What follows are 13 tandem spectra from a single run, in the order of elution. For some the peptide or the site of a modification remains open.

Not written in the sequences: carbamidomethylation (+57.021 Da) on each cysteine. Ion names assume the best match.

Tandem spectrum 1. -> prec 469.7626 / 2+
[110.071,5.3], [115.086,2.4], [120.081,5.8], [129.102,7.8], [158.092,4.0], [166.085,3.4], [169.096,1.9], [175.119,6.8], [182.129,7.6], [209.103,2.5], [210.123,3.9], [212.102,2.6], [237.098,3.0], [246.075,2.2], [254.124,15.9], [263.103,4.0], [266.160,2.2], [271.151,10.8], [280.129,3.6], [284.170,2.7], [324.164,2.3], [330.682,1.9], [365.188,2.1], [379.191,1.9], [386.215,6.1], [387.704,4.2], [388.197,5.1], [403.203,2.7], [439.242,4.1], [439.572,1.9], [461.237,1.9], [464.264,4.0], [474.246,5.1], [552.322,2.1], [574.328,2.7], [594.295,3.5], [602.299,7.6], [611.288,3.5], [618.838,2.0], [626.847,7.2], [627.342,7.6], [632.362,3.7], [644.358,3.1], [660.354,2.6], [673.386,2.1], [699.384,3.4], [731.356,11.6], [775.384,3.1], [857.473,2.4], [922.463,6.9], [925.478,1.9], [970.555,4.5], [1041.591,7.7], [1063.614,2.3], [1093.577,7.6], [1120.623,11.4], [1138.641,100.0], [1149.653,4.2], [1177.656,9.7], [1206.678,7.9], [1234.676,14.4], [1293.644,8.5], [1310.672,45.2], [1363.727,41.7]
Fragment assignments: none made
Assignment: no reliable match
Measured neutral mass: 937.511 Da

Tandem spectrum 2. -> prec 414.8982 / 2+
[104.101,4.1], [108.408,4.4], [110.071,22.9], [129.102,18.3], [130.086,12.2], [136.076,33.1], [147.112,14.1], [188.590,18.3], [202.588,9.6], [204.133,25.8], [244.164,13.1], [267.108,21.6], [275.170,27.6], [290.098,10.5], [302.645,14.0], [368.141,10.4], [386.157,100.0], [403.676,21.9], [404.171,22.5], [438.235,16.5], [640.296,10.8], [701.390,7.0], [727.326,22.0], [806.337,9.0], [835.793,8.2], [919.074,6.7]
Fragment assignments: none made
Assignment: none found
Measured neutral mass: 827.782 Da

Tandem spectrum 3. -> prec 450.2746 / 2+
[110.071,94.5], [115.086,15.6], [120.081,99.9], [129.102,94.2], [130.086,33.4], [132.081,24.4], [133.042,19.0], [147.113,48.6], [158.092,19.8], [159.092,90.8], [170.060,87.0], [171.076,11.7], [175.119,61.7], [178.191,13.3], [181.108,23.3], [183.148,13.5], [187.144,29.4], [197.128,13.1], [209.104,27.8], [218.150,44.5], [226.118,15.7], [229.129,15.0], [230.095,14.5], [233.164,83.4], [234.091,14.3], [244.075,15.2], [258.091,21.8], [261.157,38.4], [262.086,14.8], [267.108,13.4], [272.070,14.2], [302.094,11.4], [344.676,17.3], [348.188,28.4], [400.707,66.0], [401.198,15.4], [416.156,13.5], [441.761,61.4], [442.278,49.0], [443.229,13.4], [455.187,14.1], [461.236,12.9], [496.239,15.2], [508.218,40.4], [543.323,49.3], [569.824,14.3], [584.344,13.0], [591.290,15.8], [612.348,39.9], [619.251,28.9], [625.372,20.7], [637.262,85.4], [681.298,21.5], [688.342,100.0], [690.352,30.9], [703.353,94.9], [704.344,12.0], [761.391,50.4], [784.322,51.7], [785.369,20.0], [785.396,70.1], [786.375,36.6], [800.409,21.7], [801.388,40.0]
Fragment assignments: none made
Assignment: no confident match
Measured neutral mass: 898.535 Da

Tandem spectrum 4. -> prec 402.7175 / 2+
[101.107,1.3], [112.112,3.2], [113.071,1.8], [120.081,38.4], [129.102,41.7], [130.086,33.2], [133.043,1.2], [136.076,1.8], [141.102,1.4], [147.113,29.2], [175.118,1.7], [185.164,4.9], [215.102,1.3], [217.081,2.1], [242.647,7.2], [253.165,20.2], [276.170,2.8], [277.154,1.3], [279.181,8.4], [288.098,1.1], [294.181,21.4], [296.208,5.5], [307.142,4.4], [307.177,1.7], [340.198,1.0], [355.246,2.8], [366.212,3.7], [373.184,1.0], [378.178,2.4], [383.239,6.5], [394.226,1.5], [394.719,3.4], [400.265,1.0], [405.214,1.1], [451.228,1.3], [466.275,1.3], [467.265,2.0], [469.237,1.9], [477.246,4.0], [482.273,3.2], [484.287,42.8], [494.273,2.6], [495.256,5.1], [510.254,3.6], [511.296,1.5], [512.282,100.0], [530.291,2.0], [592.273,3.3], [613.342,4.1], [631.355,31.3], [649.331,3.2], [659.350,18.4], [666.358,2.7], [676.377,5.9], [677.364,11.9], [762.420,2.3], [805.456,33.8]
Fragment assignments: 147.11 = y1; 307.14 = y2; 378.18 = y3; 477.25 = y4; 592.27 = y5; 129.10 = y1-H2O; 130.09 = y1-NH3; 185.16 = a2; 101.11 = K immonium; 133.04 = C(cam) immonium
Assignment: LVDVACK
Certainty: 0.85
Error: -0.8 ppm; Intensity explained: 23%; Measured neutral mass: 803.420 Da

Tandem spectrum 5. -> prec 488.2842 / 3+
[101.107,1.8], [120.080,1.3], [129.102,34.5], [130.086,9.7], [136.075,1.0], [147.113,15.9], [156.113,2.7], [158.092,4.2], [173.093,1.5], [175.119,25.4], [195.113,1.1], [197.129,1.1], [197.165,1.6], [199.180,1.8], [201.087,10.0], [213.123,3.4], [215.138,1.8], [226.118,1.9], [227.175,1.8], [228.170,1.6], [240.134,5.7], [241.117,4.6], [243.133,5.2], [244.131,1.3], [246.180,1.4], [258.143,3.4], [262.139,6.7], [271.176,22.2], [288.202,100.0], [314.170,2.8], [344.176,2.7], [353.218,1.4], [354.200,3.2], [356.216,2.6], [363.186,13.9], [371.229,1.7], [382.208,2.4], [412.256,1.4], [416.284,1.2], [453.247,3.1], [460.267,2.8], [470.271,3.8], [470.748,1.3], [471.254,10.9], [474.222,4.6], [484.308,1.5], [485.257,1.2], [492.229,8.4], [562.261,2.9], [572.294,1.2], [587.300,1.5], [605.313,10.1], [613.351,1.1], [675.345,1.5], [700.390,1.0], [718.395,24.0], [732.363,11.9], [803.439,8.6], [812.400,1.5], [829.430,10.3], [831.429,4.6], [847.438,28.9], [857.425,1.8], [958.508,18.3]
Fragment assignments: 175.12 = y1; 288.20 = y2; 243.13 = b2; 485.26 = b4; 572.29 = b5; 700.39 = b6; 158.09 = y1-NH3; 271.18 = y2-NH3; 215.14 = a2; 344.18 = a3; 101.11 = K immonium; 120.08 = F immonium
Assignment: IEELSKRFTAIR
Certainty: 0.50
Measured neutral mass: 1461.831 Da

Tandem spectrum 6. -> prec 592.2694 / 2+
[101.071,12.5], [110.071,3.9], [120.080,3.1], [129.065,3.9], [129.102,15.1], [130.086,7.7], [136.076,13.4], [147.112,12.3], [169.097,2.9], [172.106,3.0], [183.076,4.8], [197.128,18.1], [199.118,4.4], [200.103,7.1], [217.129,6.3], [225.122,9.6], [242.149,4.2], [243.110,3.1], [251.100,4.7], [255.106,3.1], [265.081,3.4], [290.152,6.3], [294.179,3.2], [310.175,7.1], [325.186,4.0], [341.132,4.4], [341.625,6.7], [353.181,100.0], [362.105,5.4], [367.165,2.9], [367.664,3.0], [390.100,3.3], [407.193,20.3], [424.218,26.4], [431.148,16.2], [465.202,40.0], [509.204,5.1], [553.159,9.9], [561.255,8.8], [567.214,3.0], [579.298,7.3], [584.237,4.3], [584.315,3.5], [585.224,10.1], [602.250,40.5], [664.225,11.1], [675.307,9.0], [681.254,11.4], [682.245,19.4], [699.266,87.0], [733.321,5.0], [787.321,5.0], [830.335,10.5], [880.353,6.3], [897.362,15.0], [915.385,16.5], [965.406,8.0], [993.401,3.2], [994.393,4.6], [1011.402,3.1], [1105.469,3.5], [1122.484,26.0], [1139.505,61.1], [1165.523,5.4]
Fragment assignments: none made
Assignment: not identified
Measured neutral mass: 1182.524 Da

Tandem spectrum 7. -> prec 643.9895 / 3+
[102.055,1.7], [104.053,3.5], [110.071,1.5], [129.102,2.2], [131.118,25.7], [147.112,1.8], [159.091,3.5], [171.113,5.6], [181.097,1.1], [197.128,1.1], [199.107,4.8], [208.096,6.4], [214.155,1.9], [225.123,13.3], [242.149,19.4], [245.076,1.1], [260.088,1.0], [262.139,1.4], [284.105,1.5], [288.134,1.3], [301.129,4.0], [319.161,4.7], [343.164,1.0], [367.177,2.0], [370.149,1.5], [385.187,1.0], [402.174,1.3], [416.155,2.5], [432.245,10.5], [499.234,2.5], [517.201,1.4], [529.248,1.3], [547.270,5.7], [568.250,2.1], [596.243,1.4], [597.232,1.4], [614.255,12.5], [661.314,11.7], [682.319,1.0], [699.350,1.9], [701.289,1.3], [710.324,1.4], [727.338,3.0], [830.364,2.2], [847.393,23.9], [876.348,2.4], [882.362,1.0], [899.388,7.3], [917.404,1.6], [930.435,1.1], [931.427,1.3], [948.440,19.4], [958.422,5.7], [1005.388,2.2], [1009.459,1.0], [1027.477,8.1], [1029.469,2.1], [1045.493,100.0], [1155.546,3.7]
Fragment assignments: none made
Assignment: no reliable match
Measured neutral mass: 1928.947 Da

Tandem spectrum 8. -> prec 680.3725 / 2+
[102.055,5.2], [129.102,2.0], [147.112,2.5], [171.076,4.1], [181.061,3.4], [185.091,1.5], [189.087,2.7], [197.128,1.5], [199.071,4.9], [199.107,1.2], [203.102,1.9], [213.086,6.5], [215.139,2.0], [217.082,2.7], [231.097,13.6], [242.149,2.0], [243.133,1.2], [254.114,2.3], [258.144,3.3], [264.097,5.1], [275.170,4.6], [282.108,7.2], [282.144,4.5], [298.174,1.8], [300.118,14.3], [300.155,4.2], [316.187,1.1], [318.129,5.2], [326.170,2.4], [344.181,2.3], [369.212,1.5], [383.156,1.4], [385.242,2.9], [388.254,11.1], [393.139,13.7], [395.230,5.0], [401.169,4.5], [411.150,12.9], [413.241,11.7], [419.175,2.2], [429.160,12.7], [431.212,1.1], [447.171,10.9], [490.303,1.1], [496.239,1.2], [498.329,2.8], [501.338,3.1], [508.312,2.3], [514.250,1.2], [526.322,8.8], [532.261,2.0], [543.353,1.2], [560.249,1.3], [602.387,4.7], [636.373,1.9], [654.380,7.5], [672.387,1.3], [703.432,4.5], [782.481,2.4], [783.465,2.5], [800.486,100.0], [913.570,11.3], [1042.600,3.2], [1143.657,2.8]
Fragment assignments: none made
Assignment: no reliable match
Measured neutral mass: 1358.730 Da

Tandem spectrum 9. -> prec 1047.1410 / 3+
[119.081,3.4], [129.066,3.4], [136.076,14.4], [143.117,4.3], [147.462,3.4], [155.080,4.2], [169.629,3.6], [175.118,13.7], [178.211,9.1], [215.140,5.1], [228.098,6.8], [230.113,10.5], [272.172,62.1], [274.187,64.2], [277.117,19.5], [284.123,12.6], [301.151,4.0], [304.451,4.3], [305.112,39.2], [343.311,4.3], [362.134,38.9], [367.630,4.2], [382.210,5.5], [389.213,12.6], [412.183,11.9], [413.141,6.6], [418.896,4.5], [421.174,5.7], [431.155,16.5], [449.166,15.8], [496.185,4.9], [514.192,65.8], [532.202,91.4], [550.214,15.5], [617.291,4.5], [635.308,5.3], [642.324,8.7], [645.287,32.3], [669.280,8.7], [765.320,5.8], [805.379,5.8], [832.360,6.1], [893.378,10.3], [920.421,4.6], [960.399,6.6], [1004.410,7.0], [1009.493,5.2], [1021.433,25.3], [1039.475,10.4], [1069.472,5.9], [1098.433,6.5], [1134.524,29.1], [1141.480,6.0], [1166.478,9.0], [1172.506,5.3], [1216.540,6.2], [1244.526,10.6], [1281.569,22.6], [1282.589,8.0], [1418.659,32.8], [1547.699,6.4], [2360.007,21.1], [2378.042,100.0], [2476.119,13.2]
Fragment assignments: none made
Assignment: not identified
Measured neutral mass: 3138.401 Da

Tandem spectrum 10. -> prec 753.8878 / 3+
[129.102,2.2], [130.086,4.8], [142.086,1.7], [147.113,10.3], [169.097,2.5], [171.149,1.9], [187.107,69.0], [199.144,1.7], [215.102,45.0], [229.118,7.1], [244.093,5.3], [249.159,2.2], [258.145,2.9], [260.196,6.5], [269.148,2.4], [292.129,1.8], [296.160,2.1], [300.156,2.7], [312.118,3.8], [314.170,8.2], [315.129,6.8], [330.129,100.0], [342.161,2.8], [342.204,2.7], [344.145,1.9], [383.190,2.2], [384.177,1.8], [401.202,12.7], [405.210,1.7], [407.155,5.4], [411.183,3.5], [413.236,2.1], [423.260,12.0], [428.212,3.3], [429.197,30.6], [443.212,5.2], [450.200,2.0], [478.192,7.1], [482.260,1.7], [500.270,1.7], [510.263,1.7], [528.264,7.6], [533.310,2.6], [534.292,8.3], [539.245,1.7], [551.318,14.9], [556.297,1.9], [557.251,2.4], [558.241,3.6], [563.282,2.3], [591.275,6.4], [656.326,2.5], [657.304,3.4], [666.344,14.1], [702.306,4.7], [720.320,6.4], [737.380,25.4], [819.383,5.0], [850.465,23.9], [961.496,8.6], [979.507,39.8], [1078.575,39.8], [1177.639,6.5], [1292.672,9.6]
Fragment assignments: none made
Assignment: no confident match
Measured neutral mass: 2258.642 Da

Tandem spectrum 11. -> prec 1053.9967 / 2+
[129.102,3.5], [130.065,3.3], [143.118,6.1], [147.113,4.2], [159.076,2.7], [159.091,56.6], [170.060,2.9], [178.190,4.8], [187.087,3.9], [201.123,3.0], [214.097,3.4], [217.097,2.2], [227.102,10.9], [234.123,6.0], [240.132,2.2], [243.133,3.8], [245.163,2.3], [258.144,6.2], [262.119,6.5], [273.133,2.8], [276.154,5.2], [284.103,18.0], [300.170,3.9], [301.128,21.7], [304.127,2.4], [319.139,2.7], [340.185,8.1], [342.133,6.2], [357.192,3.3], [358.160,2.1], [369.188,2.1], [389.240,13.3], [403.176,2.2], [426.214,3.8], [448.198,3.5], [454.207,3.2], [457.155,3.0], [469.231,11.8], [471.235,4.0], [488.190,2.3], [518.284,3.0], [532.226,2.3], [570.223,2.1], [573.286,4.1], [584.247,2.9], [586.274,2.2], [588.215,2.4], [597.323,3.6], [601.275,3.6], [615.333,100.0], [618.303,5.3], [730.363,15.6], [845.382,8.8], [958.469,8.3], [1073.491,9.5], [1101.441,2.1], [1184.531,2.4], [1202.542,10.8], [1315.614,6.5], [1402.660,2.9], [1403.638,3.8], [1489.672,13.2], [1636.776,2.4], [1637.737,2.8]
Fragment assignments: none made
Assignment: no confident match
Measured neutral mass: 2105.979 Da

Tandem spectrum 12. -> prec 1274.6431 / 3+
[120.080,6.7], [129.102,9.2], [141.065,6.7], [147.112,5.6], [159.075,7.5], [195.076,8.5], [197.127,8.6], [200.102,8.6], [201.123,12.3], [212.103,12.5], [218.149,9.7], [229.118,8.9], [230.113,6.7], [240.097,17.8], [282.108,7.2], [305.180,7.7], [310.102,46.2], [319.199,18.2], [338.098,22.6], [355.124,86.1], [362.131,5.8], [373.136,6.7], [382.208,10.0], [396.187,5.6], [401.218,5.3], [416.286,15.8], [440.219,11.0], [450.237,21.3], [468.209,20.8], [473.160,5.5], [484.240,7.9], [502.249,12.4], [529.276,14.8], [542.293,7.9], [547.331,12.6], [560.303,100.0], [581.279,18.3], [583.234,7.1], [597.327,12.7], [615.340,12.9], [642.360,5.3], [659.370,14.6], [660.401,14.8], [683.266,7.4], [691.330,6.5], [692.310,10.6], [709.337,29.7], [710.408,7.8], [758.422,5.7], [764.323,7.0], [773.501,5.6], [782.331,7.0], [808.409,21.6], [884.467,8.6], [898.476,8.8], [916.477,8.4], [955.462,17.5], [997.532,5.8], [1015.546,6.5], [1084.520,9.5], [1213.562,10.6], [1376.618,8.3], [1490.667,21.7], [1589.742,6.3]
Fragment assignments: none made
Assignment: none found
Measured neutral mass: 3820.907 Da

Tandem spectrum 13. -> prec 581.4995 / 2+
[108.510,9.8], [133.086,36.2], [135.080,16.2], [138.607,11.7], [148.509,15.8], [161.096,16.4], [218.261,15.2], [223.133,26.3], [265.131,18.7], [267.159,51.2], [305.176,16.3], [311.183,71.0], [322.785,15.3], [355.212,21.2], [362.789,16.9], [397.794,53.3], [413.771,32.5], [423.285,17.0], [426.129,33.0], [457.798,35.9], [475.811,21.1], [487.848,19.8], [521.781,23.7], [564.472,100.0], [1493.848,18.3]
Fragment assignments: none made
Assignment: no reliable match
Measured neutral mass: 1160.984 Da

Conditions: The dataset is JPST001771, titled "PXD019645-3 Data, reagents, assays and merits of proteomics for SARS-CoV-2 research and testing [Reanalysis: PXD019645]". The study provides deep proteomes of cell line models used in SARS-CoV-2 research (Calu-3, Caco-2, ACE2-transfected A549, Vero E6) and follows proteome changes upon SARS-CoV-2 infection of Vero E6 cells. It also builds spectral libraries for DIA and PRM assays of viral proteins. Conditions of this sample: material: cells. The digest was prepared with trypsin. What were the spectra measured on? Orbitrap Fusion Lumos.